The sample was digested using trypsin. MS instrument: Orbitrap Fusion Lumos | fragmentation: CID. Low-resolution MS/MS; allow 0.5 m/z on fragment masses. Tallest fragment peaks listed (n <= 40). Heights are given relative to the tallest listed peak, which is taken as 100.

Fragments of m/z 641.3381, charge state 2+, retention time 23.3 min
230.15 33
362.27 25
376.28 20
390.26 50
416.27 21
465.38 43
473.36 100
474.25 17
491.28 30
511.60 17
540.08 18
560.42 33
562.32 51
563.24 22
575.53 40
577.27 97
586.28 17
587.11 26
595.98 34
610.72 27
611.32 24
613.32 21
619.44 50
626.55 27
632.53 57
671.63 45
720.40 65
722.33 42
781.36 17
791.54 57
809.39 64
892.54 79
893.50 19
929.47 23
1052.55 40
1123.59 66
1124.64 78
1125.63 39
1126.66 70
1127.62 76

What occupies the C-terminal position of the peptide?
Lysine, symbol K.

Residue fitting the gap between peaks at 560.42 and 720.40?
The spacing comes out at 159.98. That corresponds to cysteine (C) with carbamidomethylation, residue mass 160.03.

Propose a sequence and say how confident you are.
* (tmt)-C(cam)TAC(cam)SPK(tmt) - firm

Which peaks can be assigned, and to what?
[(376.28, "y_1 +K(tmt)"), (473.36, "y_2 +P"), (560.42, "y_3 +S"), (720.40, "y_4 +C(cam)"), (791.54, "y_5 +A"), (892.54, "y_6 +T"), (390.26, "b_1 +(tmt)-C(cam)"), (491.28, "b_2 +T"), (562.32, "b_3 +A"), (722.33, "b_4 +C(cam)"), (809.39, "b_5 +S"), (362.27, "a_1"), (781.36, "a_5"), (632.53, "prec-H2O 2+"), (474.25, "y_2 iso1"), (563.24, "b_3 iso1"), (893.50, "y_6 iso1")]

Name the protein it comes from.
Ubiquitin-like modifier-activating enzyme ATG7 (Atg7, Q9D906), residues 641 to 647.